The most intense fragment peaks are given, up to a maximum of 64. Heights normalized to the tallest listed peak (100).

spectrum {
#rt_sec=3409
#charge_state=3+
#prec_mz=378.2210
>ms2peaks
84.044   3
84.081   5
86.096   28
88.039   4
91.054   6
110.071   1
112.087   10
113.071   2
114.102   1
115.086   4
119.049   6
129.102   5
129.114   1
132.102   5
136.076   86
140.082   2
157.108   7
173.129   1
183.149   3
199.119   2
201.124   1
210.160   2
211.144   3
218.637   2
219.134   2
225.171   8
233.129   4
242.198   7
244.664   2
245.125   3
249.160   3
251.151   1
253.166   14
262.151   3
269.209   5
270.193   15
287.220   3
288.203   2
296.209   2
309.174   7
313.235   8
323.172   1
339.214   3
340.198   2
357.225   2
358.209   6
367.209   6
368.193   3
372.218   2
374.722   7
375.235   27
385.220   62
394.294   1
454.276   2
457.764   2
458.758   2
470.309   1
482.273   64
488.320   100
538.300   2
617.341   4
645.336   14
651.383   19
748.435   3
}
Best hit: RLDPYLRSL (very high)
Mods: none | Formula: C51H85N15O14 | Matched intensity: 82% | Protein match: Anaphase-promoting complex subunit 2 (ANAPC2, Q9UJX6) | Protein positions: 121-129 | Precursor neutral mass: 1131.641 Da | Stretches of unproven order: R1-L2
Labelled peaks: 86.10 -> immonium L/I, 88.04 -> immonium D, 112.09 -> immonium R-NH3, 129.11 -> a1, 132.10 -> y1, 136.08 -> immonium Y, 201.12 -> y2-H2O, 219.13 -> y2, 233.13 -> b4-NH3^2+, 242.20 -> a2, 244.66 -> y4^2+, 253.17 -> b2-NH3, 270.19 -> b2, 323.17 -> b5^2+, 357.23 -> a3, 358.21 -> y3-NH3, 367.21 -> b3-H2O, 368.19 -> b3-NH3, 372.22 -> precursor-H2O^3+, 374.72 -> y6^2+, 375.24 -> y3, 385.22 -> b3, 454.28 -> a4, 457.76 -> b7^2+, 470.31 -> y4-H2O, 482.27 -> b4, 488.32 -> y4, 617.34 -> a5, 645.34 -> b5, 651.38 -> y5, 748.44 -> y6

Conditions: Material from Homo sapiens was analysed. Experimental condition: run type: fraction series; strain: SK-N-MC expressing HLA-A*02:01; material: cells; health: Ewing sarcoma; treatment: interferon gamma; dose: 100 IU/mL; time: 24 h; extract: HLA class I peptides (bb7.2 immunoprecipitation); fraction: 2. No digest: the peptides were measured without adding a protease. Fragment spectra were generated by HCD and measured on Orbitrap Fusion.